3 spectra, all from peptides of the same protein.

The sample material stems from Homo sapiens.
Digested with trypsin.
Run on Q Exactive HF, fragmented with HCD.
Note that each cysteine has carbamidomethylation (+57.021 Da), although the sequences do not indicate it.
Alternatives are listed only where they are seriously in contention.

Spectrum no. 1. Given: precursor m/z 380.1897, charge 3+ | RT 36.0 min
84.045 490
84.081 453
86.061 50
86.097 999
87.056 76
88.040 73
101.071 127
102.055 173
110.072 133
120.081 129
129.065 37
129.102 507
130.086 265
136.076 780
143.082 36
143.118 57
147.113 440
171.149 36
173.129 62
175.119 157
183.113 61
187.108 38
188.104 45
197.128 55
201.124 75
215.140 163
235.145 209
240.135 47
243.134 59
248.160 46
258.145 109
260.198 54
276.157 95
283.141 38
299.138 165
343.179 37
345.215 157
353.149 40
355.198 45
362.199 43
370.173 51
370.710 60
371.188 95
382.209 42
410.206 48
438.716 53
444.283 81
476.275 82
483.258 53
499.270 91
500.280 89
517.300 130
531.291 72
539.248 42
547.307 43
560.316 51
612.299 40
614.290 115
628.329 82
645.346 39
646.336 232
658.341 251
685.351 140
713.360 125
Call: VYYVDHNTK [almost certain]
Fragment matches:
y1	147.113
y2	248.160
y3	362.199
y4	499.270
y5	614.290
y6	713.360
y7++	438.716
y1-H2O	129.102
y1-NH3	130.086
y5-NH3++	299.138
a2	235.145
K-NH3 immonium	84.081
N immonium	87.056
D immonium	88.040
H immonium	110.072
Y immonium	136.076

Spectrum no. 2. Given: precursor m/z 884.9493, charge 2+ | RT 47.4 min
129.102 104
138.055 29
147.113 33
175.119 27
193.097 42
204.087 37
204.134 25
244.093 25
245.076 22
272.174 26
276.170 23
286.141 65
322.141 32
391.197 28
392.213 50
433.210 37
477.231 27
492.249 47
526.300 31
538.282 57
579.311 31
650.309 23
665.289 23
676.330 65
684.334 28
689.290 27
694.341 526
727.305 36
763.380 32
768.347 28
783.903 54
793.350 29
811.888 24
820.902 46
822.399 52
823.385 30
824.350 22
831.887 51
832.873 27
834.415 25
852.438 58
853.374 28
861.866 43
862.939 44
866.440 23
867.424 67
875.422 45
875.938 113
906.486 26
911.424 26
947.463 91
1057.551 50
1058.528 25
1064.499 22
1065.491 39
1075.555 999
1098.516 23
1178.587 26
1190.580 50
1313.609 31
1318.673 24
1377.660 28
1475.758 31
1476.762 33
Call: TTTFKDPRPGFESGTK [almost certain]
Fragment matches:
y1	147.113
y4	392.213
y8	822.399
y10	1075.555
y10++	538.282
y11	1190.580
y12	1318.673
y14++	783.903
y15++	834.415
b5	579.311
b6	694.341
b12	1377.660
b15++	811.888
y1-H2O	129.102
y6-H2O	650.309
y10-H2O	1057.551
y10-NH3	1058.528
b3-H2O	286.141
b4-H2O	433.210
b6-H2O	676.330
precursor-H2O++	875.938
int FK	276.170
int FKD	391.197

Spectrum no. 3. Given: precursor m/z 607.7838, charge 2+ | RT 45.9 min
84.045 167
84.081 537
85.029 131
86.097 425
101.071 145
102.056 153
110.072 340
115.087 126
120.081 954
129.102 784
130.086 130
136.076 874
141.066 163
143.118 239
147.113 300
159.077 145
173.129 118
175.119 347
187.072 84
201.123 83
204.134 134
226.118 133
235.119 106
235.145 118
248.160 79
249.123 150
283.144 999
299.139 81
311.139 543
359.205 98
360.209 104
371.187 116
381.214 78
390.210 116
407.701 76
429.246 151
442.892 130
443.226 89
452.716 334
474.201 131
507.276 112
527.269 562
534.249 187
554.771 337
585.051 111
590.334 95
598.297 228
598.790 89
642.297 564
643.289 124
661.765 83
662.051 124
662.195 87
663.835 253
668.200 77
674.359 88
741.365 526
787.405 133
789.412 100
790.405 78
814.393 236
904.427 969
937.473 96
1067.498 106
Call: FYYVDHNTR [almost certain]
Fragment matches:
y1	175.119
y3	390.210
y4	527.269
y5	642.297
y6	741.365
y6++	371.187
y7	904.427
y7++	452.716
y8	1067.498
y8++	534.249
b2	311.139
b3	474.201
a2	283.144
H immonium	110.072
F immonium	120.081
Y immonium	136.076

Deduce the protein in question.
NEDD4-like E3 ubiquitin-protein ligase WWP2 (WWP2, O00308).

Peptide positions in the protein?
VYYVDHNTK (316-324), FYYVDHNTR (346-354), TTTFKDPRPGFESGTK (469-484).

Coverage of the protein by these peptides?
4% (34 of 870 residues).